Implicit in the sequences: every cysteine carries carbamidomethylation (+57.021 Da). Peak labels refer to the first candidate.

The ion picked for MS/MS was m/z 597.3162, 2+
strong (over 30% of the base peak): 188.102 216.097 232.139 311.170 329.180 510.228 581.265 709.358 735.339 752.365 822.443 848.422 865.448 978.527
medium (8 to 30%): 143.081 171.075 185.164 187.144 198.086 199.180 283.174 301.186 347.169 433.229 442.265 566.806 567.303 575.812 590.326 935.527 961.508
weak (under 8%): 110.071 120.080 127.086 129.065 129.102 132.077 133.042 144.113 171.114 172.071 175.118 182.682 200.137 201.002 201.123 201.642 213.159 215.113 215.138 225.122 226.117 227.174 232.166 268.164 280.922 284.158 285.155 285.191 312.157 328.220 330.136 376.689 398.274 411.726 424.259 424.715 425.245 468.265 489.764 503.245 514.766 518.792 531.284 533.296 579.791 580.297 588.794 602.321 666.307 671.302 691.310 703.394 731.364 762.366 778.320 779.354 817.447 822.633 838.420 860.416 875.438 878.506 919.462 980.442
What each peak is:
y1+ +R: 175.118
y2+ +G: 232.139
y3+ +D: 347.169
y4+ +Y: 510.228
y5+ +A: 581.265
y6+ +K[Carbamyl]: 752.365
y6++: 376.689
y7+ +L: 865.448
y7++: 433.229
y8+ +I: 978.527
b2+ +NT: 216.097
b3+ +I: 329.180
b4+ +L: 442.265
y2-NH3+: 215.113
y3-NH3+: 330.136
y6-NH3+: 735.339
y7-NH3+: 848.422
y7-NH3++: 424.715
y8-NH3+: 961.508
y9-H2O++: 531.284
b2-H2O+: 198.086
b3-H2O+: 311.170
b3-NH3+: 312.157
a2+: 188.102
a3+: 301.186
internal TI-CO: 187.144
internal IL-CO: 199.180
internal TI: 215.138
internal IL: 227.174
internal LK[Carbamyl]: 285.191
internal TIL: 328.220
internal ILK[Carbamyl]: 398.274
Putative IDs:
1. NTILK[Carbamyl]AYDGR (confidence 90%)
Molecular formula: C51H84N16O17; Calculated monoisotopic mass: 1192.6200 Da; Mass error: -1.8 ppm; Matched intensity: 66%; From protein: Isocitrate dehydrogenase [NADP], mitochondrial (IDH2, P48735); Residues: 252-261; Organism: Homo sapiens; Residues whose order the peaks leave open: N1-T2

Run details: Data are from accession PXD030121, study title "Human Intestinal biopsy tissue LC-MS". The sample was sourced from Homo sapiens. Recorded for this sample: material: colon biopsy tissue; clinical group: severe ulcerative colitis; treatment: none (no infliximab history). Peptides were produced with trypsin as the protease. Acquisition details: instrument Orbitrap Exploris 480, fragmentation HCD.